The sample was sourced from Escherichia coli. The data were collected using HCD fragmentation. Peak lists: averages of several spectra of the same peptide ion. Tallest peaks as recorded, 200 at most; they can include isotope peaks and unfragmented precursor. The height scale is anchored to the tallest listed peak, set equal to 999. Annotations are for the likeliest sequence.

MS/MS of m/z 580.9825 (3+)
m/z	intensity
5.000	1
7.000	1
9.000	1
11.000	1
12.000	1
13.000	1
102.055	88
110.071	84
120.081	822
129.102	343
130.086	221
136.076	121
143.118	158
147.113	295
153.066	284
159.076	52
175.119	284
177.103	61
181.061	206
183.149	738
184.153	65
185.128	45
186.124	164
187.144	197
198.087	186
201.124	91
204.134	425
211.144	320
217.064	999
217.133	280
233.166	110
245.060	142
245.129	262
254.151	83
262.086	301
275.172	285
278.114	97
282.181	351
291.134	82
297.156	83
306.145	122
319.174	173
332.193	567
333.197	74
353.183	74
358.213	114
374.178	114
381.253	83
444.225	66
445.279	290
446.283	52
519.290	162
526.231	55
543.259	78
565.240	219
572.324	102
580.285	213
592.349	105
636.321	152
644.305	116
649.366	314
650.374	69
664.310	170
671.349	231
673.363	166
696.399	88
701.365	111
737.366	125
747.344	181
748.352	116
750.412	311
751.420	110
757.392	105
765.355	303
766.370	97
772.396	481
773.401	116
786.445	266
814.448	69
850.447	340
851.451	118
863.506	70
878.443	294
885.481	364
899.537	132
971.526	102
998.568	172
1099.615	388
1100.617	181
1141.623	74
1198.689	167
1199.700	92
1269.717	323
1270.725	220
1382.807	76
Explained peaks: 120.081 is immonium F, 198.087 is b2-CH4SO, 245.060 is b2-NH3, 262.086 is b2, 282.181 is internal-PIA, 297.156 is y3, 306.145 is internal-TGF, 381.253 is internal-PIAV, 526.231 is b5-NH3, 543.259 is b5, 671.349 is y7, 772.396 is y8, 773.401 is y8 M+1, 885.481 is y9, 998.568 is y10, 1099.615 is y11, 1100.617 is y11 M+1, 1198.689 is y12, 1199.700 is y12 M+1, 1269.717 is y13, 1270.725 is y13 M+1, 1382.807 is y14
Candidate: M(ox)NPIAVTLLTGFLGAGK and a sodium ion in place of a proton (+21.982 Da), position not fixed by the fragments, very high
Organism: Escherichia coli